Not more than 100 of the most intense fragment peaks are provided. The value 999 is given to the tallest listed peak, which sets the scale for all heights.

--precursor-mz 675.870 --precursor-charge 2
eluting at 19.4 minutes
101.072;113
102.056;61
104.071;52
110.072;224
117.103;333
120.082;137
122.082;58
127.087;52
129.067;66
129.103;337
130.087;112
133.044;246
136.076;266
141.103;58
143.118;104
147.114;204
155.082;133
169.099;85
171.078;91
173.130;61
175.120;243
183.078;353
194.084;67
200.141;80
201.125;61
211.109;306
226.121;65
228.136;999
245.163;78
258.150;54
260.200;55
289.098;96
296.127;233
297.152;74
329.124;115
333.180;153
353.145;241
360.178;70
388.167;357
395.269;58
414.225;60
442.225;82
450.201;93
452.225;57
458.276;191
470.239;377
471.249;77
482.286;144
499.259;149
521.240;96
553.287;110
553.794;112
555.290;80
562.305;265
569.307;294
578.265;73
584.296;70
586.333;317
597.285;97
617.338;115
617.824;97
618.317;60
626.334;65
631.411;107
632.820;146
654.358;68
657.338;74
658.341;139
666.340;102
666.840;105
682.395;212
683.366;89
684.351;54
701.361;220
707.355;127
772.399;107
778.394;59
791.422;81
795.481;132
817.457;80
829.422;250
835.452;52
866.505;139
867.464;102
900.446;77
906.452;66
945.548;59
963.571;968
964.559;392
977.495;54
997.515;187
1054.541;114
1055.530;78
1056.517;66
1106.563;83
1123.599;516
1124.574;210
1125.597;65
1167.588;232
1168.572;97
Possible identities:
- VQC[+57.0215]PALIVHGEK [0.99]
Formula: C59H99N17O17S
Calculated monoisotopic mass: 1349.7126 Da
Explained intensity: 43%
Backbone bonds with an ion: 9 of 11
Species: Homo sapiens
Neutral mass: 1349.725 Da
Fragment annotation:
101.07 imm. Q
102.06 imm. E
110.07 imm. H
129.10 y1-H2O
130.09 y1-NH3
133.04 imm. C(cam)
147.11 y1
200.14 a2
211.11 b2-NH3
228.14 b2
258.15 y2-H2O
333.18 y3
388.17 b3
395.27 PALI internal
452.23 y4-H2O
470.24 y4
482.29 y9++
553.79 y10-NH3++
562.31 y10++
569.31 y5
617.82 y11-NH3++
626.33 y11++
682.40 y6
795.48 y7
963.57 y9
1106.56 y10-NH3
1123.60 y10

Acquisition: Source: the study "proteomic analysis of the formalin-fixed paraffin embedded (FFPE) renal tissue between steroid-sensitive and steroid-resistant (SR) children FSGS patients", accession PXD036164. Sample from Homo sapiens. Recorded for this sample: material: kidney biopsy, formalin-fixed paraffin-embedded; clinical group: focal segmental glomerulosclerosis (children). Protease used: trypsin. Run on Q Exactive HF, fragmented with HCD.